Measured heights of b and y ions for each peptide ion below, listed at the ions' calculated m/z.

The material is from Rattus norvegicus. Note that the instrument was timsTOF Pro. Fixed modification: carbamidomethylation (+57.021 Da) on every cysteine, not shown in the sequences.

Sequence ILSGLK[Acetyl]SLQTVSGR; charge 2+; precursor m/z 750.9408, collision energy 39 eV
```text
m=647.347;h=1.00 y6
m=519.289;h=0.83 y5
m=741.451;h=0.65 b7
m=319.172;h=0.64 y3
m=847.463;h=0.50 y8
m=371.229;h=0.41 b4
m=418.241;h=0.40 y4
m=1017.569;h=0.38 y9
m=654.419;h=0.35 b6
m=232.140;h=0.34 y2
m=760.431;h=0.33 y7
m=982.593;h=0.27 b9
m=1274.706;h=0.26 y12
m=1130.653;h=0.24 y10
m=1187.674;h=0.23 y11
m=484.313;h=0.15 b5
m=854.535;h=0.06 b8
```

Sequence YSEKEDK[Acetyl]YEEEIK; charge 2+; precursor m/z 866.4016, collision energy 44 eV
```text
m=637.283;h=1.00 b5
m=810.388;h=0.94 y6
m=380.145;h=0.85 b3
m=922.415;h=0.84 b7
m=1085.479;h=0.84 b8
m=752.310;h=0.81 b6
m=260.197;h=0.80 y2
m=508.240;h=0.73 b4
m=647.325;h=0.69 y5
m=980.494;h=0.67 y7
m=518.282;h=0.60 y4
m=1352.658;h=0.58 y10
m=1095.521;h=0.51 y8
m=389.239;h=0.50 y3
m=1585.690;h=0.44 b12
m=1224.563;h=0.42 y9
m=1472.606;h=0.28 b11
m=1214.521;h=0.27 b9
m=1343.564;h=0.26 b10
```

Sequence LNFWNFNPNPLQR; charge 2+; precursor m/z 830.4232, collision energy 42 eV
```text
m=724.410;h=1.00 y6
m=375.203;h=0.88 b3
m=1033.489;h=0.78 b8
m=838.453;h=0.78 y7
m=228.134;h=0.67 b2
m=936.436;h=0.52 b7
m=416.262;h=0.49 y3
m=985.521;h=0.47 y8
m=675.325;h=0.44 b5
m=1432.712;h=0.43 y11
m=627.357;h=0.39 y5
m=561.282;h=0.38 b4
m=822.393;h=0.38 b6
m=1244.585;h=0.38 b10
m=513.314;h=0.34 y4
m=1099.564;h=0.28 y9
m=1285.644;h=0.22 y10
```

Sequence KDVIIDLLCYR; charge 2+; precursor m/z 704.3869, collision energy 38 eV
```text
m=839.408;h=1.00 y6
m=724.381;h=0.73 y5
m=952.492;h=0.60 y7
m=1065.576;h=0.52 y8
m=338.182;h=0.47 y2
m=569.366;h=0.41 b5
m=797.477;h=0.41 b7
m=244.129;h=0.40 b2
m=343.198;h=0.40 b3
m=456.282;h=0.39 b4
m=498.213;h=0.35 y3
m=684.393;h=0.35 b6
m=1279.672;h=0.25 y10
m=1164.645;h=0.20 y9
m=611.297;h=0.19 y4
m=910.561;h=0.15 b8
```

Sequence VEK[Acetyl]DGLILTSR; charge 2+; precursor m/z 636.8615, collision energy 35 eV
```text
m=874.499;h=1.00 y8
m=589.367;h=0.73 y5
m=476.283;h=0.47 y4
m=759.472;h=0.43 y7
m=363.199;h=0.36 y3
m=1044.605;h=0.30 y9
m=684.356;h=0.29 b6
m=399.224;h=0.26 b3
m=229.118;h=0.25 b2
m=262.151;h=0.24 y2
m=514.251;h=0.20 b4
m=571.272;h=0.19 b5
m=702.451;h=0.18 y6
m=1011.572;h=0.17 b9
m=910.524;h=0.15 b8
m=797.440;h=0.10 b7
m=1173.647;h=0.09 y10
```

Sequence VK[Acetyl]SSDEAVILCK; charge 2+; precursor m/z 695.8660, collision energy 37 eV
```text
m=1121.551;h=1.00 y10
m=533.312;h=0.91 y4
m=270.181;h=0.84 b2
m=357.213;h=0.74 b3
m=420.228;h=0.70 y3
m=858.420;h=0.64 b8
m=1034.519;h=0.63 y9
m=947.487;h=0.61 y8
m=444.245;h=0.50 b4
m=632.380;h=0.48 y5
m=971.504;h=0.45 b9
m=832.460;h=0.43 y7
m=307.143;h=0.41 y2
m=1291.656;h=0.41 y11
m=688.315;h=0.35 b6
m=703.417;h=0.27 y6
m=759.352;h=0.21 b7
m=559.272;h=0.20 b5
m=1084.589;h=0.07 b10
```

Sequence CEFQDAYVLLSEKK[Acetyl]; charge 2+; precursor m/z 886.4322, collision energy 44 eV
```text
m=533.293;h=1.00 y4
m=290.081;h=0.66 b2
m=759.461;h=0.47 y6
m=914.335;h=0.31 b7
m=1335.715;h=0.25 y11
m=1207.657;h=0.24 y10
m=646.377;h=0.24 y5
m=437.149;h=0.24 b3
m=858.529;h=0.23 y7
m=751.272;h=0.21 b6
m=1126.487;h=0.21 b9
m=680.234;h=0.20 b5
m=1092.630;h=0.20 y9
m=1013.403;h=0.18 b8
m=565.208;h=0.17 b4
m=317.218;h=0.16 y2
m=1482.784;h=0.15 y12
m=1021.593;h=0.14 y8
m=446.261;h=0.07 y3
```

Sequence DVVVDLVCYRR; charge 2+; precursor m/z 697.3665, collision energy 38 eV
```text
m=981.493;h=1.00 y7
m=866.466;h=0.80 y6
m=215.103;h=0.73 b2
m=740.419;h=0.73 b7
m=1080.562;h=0.60 y8
m=1063.513;h=0.55 b9
m=753.382;h=0.51 y5
m=654.314;h=0.43 y4
m=413.239;h=0.36 b4
```

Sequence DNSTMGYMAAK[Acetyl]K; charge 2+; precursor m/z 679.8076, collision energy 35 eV
```text
m=459.293;h=1.00 y4
m=971.360;h=0.96 b9
m=418.157;h=0.94 b4
m=810.418;h=0.93 y7
m=941.458;h=0.87 y8
m=769.282;h=0.71 b7
m=388.255;h=0.69 y3
m=590.333;h=0.61 y5
m=317.109;h=0.55 b3
m=317.218;h=0.51 y2
m=900.323;h=0.46 b8
m=1042.506;h=0.46 y9
m=1129.538;h=0.42 y10
m=753.396;h=0.28 y6
m=230.077;h=0.26 b2
m=606.219;h=0.09 b6
```

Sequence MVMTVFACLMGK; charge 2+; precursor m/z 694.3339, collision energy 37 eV
```text
m=826.395;h=1.00 y7
m=463.204;h=0.82 b4
m=335.175;h=0.53 y3
m=925.463;h=0.53 y8
m=709.341;h=0.47 b6
m=1157.552;h=0.46 y10
m=608.289;h=0.45 y5
m=1026.511;h=0.43 y9
m=679.327;h=0.36 y6
m=1256.620;h=0.25 y11
```

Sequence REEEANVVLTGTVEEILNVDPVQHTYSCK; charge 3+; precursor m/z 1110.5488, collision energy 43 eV
```text
m=885.449;h=1.00 b16++
m=828.907;h=0.77 b15++
m=560.266;h=0.72 y9++
m=667.314;h=0.68 y11++
m=927.453;h=0.58 b8
m=1119.525;h=0.58 y9
m=729.316;h=0.48 b6
m=1234.552;h=0.47 y10
m=1468.735;h=0.45 b26++
m=1387.204;h=0.37 b25++
m=795.345;h=0.29 y6
m=1398.722;h=0.29 b13
```

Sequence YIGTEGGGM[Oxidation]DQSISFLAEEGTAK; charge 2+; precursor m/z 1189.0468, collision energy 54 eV
```text
m=818.425;h=1.00 y8
m=634.304;h=0.96 y6
m=435.224;h=0.90 b4
m=705.341;h=0.90 y7
m=1212.484;h=0.85 b12
m=1412.600;h=0.84 b14
m=621.288;h=0.71 b6
m=505.262;h=0.70 y5
m=1125.452;h=0.70 b11
m=376.219;h=0.69 y4
m=1165.610;h=0.65 y11
m=564.266;h=0.51 b5
m=882.366;h=0.49 b9
m=1052.526;h=0.44 y10
m=965.494;h=0.43 y9
m=997.393;h=0.33 b10
m=1325.568;h=0.26 b13
m=1380.701;h=0.20 y13
```